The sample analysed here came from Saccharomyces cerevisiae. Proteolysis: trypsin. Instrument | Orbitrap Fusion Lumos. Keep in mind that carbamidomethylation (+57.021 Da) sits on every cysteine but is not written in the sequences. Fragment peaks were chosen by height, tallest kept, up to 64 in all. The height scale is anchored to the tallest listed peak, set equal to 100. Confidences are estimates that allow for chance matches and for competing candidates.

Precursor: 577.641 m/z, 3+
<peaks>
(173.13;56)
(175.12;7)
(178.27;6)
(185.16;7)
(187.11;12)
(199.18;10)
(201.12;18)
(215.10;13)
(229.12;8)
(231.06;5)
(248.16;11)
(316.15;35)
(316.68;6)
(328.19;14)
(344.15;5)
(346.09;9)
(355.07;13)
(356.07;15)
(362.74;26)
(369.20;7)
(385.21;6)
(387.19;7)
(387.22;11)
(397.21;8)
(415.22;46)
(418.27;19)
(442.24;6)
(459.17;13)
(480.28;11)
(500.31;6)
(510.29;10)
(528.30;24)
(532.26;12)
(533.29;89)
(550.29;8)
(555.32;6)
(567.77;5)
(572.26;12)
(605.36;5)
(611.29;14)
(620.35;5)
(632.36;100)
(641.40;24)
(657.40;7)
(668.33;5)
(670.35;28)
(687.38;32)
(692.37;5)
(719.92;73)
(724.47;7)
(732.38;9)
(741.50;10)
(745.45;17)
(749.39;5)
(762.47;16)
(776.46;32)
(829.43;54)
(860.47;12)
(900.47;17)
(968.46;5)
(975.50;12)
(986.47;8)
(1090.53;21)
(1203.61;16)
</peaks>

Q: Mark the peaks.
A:
ion	m/z
a2	173.13
int(DV-CO)	187.11
b2	201.12
int(DV)	215.10
int(ID)	229.12
int(DD)	231.06
y2	248.16
b3	316.15
y5 2+	316.68
int(IDV)	328.19
int(LDD)	344.15
int(DDD)	346.09
int(VDK[Acetyl])	385.21
int(DK[Acetyl]T)	387.19
a4	387.22
b4-H2O	397.21
b4	415.22
y3	418.27
int(LDDD)	459.17
a5	500.31
b5-H2O	510.29
b5	528.30
y4	533.29
y5	632.36
y6	745.45
y7	860.47
b9-H2O	968.46
y8	975.50
b9	986.47
y9	1090.53
y10	1203.61

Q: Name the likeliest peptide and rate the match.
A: SIDVILDDDLVDK[Acetyl]TK, probability 0.99

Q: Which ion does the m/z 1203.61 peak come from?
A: The peak at m/z 1203.61 belongs to y10, i.e. the last 10 residues (LDDDLVDKTK), charge 1+.